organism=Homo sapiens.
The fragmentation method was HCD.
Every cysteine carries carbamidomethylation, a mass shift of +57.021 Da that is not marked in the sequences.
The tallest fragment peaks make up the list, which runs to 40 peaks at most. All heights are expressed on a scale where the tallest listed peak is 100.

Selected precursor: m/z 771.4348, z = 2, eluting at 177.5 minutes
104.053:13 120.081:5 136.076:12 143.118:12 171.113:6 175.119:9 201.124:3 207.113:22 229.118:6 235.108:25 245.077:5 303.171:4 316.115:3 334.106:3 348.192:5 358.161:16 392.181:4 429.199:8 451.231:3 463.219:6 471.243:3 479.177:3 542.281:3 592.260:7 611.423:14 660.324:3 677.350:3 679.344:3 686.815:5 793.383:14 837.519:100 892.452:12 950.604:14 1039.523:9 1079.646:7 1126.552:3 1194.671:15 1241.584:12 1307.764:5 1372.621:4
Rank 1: AYLDELPEPLLLR 0.99
Mods: none
Chemical formula: C72H116N16O21
Monoisotopic mass: 1540.8501 Da
Precursor error: +3.2 ppm
Taxon: Homo sapiens
Precursor neutral mass: 1540.855 Da
Order not shown by the fragments: A1-Y2, P7-E8, P9-L12
Explained peaks: immonium Y = 136.076, y1 = 175.119, int LD-CO = 201.124, a2 = 207.113, int LD = 229.118, b2 = 235.108, int DE = 245.077, b3 = 348.192, int LDE = 358.161, int YLD = 392.181, b4 = 463.219, int LDEL = 471.243, b5 = 592.260, y5 = 611.423, y7 = 837.519, y8 = 950.604, y9 = 1079.646, y10 = 1194.671, y11 = 1307.764